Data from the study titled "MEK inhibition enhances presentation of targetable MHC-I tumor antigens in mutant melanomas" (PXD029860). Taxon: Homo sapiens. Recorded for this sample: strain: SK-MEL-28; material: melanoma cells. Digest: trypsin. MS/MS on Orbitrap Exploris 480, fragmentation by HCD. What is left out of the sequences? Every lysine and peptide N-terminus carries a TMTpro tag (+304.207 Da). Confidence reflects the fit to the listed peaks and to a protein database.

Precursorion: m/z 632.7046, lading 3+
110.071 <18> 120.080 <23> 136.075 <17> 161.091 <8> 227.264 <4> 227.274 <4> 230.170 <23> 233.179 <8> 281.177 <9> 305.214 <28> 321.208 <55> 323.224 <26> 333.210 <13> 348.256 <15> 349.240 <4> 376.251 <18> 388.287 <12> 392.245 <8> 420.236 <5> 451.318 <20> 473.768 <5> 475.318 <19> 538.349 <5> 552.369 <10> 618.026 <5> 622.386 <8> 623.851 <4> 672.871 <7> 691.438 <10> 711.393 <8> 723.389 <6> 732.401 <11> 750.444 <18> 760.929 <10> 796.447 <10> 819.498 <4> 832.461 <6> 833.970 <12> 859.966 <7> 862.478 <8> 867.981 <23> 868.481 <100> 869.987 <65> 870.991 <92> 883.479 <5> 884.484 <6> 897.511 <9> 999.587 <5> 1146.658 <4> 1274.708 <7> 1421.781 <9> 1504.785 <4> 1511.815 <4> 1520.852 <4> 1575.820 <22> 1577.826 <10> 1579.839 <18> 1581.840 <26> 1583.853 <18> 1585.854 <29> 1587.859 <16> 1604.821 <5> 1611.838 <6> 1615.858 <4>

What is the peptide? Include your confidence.
#1 AVFQFYQRTK (99%)

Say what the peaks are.
305.21 is whole tag | 120.08 is immonium F | 451.32 is y1 | 475.32 is b2 | 376.25 is b1 | 750.44 is b4 | 136.08 is immonium Y | 348.26 is a1 | 760.93 is y9^2 | 552.37 is y2 | 691.44 is y3-NH3 | 1421.78 is y8 | 897.51 is b5 | 622.39 is b3 | 711.39 is y8^2 | 672.87 is b8^2 | 1274.71 is y7 | 723.39 is b9^2 | 999.59 is y5 | 1146.66 is y6 | 1520.85 is y9 | 819.50 is y4-NH3

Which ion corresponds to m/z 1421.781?
It is y8 at m/z 1421.781: the last 8 residues (FQFYQRTK), charge 1+.

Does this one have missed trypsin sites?
1 in total, after R8.